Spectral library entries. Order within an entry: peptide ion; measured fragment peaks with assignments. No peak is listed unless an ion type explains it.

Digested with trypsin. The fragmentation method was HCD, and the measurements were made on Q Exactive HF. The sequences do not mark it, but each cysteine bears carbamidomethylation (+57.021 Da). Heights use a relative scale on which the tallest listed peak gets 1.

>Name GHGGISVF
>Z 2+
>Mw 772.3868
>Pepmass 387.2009
Peak, mass, Abundance, annotation
1, 110.072, 0.09, immonium H
2, 120.081, 1.00, immonium F
3, 166.086, 0.75, y1
4, 167.092, 0.06, a2
5, 195.088, 0.20, b2
6, 252.109, 0.07, b3
7, 309.130, 0.06, b4
8, 394.219, 0.05, a5
9, 422.215, 0.08, b5
10, 481.251, 0.04, a6
11, 491.236, 0.16, b6-H2O
12, 509.246, 0.12, b6
13, 580.322, 0.04, a7
14, 590.304, 0.04, b7-H2O
15, 608.317, 0.04, b7
Confidence in the match: high

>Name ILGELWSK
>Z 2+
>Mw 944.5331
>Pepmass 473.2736
Peak, mass, Abundance, annotation
1, 102.056, 0.05, immonium E
2, 129.102, 0.13, y1-H2O
3, 130.086, 0.05, y1-NH3
4, 147.113, 0.10, y1
5, 159.077, 0.08, internal GE-CO
6, 159.092, 0.40, immonium W
7, 171.113, 0.07, internal LG
8, 187.072, 0.14, internal GE
9, 199.181, 1.00, a2
10, 216.135, 0.06, y2-H2O
11, 227.175, 0.18, b2
12, 234.145, 0.28, y2
13, 300.153, 0.28, internal LGE
14, 413.238, 0.05, b4
15, 420.223, 0.30, y3
16, 486.235, 0.09, internal GELW
17, 533.308, 0.10, y4
18, 701.356, 0.04, y6-H2O
19, 719.372, 0.78, y6
20, 832.457, 0.33, y7
Confidence in the match: high

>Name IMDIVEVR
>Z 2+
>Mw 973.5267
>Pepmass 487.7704
Peak, mass, Abundance, annotation
1, 102.055, 0.18, immonium E
2, 104.054, 0.17, immonium M
3, 175.119, 0.58, y1
4, 217.135, 1.00, a2
5, 245.130, 0.19, b2
6, 274.186, 0.25, y2
7, 615.378, 0.19, y5
8, 730.413, 0.34, y6
9, 861.445, 0.33, y7
Confidence in the match: high

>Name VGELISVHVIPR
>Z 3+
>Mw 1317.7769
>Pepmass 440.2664
Peak, mass, Abundance, annotation
1, 102.055, 0.22, immonium E
2, 110.072, 0.26, immonium H
3, 129.102, 0.19, a2
4, 157.097, 0.42, b2
5, 159.076, 0.16, internal GE-CO
6, 175.119, 0.16, y1
7, 187.071, 0.53, internal GE
8, 199.180, 0.20, internal LI-CO
9, 201.123, 0.06, internal IS
10, 215.138, 0.17, internal EL-CO
11, 227.175, 0.07, internal LI
12, 237.134, 0.13, internal VH
13, 243.134, 0.14, internal EL
14, 255.146, 0.10, y2-NH3
15, 272.172, 0.38, y2
16, 286.139, 0.12, b3
17, 300.155, 0.52, internal GEL
18, 311.195, 0.56, y5++
19, 324.167, 0.11, internal SVH
20, 360.729, 0.13, y6++
21, 385.254, 0.29, y3
22, 404.245, 0.36, y7++
23, 423.233, 0.10, internal SVHV
24, 460.786, 0.27, y8++
25, 484.324, 0.44, y4
26, 517.329, 0.17, y9++
27, 610.361, 0.19, y11++
28, 621.382, 0.63, y5
29, 720.450, 0.23, y6
30, 807.482, 1.00, y7
31, 920.566, 0.31, y8
32, 1033.656, 0.06, y9
Confidence in the match: high

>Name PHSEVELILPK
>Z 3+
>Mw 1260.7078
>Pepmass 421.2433
Peak, mass, Abundance, annotation
1, 102.055, 0.26, immonium E
2, 110.072, 0.10, immonium H
3, 129.102, 0.13, y1-H2O
4, 130.087, 0.08, y1-NH3
5, 147.113, 0.20, y1
6, 199.180, 0.13, internal LI-CO
7, 207.124, 0.07, a2
8, 226.155, 0.16, y2-H2O
9, 227.175, 0.09, internal LI
10, 235.119, 0.44, b2
11, 243.133, 0.05, internal EL
12, 244.165, 1.00, y2
13, 322.151, 0.05, b3
14, 357.250, 0.23, y3
15, 433.184, 0.10, b4-H2O
16, 451.193, 0.27, b4
17, 470.334, 0.13, y4
18, 522.267, 0.05, a5
19, 532.251, 0.05, b5-H2O
20, 550.261, 0.15, b5
21, 583.418, 0.09, y5
22, 661.292, 0.05, b6-H2O
23, 679.305, 0.14, b6
24, 792.388, 0.04, b7
Confidence in the match: high

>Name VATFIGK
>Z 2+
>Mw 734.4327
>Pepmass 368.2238
Peak, mass, Abundance, annotation
1, 120.081, 0.79, immonium F
2, 129.103, 0.33, y1-H2O
3, 130.087, 0.22, y1-NH3
4, 143.118, 0.97, a2
5, 147.113, 0.26, y1
6, 171.113, 0.58, b2
7, 186.122, 0.11, y2-H2O
8, 187.107, 0.15, y2-NH3
9, 204.134, 1.00, y2
10, 221.129, 0.30, internal TF-CO
11, 249.122, 0.43, internal TF
12, 302.149, 0.39, internal ATF-H2O
13, 317.218, 0.56, y3
14, 320.161, 0.18, internal ATF
15, 464.286, 0.24, y4
16, 565.335, 0.48, y5
17, 618.357, 0.18, y6-H2O
18, 636.372, 0.45, y6
Confidence in the match: high